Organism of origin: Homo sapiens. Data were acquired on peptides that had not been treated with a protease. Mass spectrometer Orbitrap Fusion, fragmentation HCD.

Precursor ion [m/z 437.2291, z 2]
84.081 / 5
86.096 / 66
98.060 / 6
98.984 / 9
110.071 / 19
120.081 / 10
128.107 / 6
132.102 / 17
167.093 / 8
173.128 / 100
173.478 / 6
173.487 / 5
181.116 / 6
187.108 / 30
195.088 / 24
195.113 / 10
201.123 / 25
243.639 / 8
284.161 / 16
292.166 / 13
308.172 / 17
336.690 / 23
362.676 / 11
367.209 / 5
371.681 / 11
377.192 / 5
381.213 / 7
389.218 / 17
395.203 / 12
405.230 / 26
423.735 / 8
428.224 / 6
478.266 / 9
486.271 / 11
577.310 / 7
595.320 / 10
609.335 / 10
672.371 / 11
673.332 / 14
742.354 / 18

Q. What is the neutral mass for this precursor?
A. The value is 872.444 Da, the product of (m/z − 1.00728) and 2.

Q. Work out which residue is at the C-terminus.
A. The residue is leucine or isoleucine (L/I).

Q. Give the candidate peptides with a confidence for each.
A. {"SLGHISM(ox)L": 0.98}

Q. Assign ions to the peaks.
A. 132.10: y1, 673.33: y6, 201.12: b2, 395.20: b4, 595.32: b6, 742.35: b7, 371.68: b7 2+, 609.34: y6-CH4SO, 377.19: b4-H2O, 577.31: b6-H2O, 362.68: b7-H2O 2+, 173.13: a2, 367.21: a4, 405.23: parent-CH4SO 2+, 428.22: parent-H2O 2+, 167.09: internal GH-CO, 195.09: internal GH, 308.17: internal LGH, 86.10: imm L/I, 110.07: imm H

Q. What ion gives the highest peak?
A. m/z 173.128 represents a2, namely the first 2 residues (SL), charge 1+, minus CO.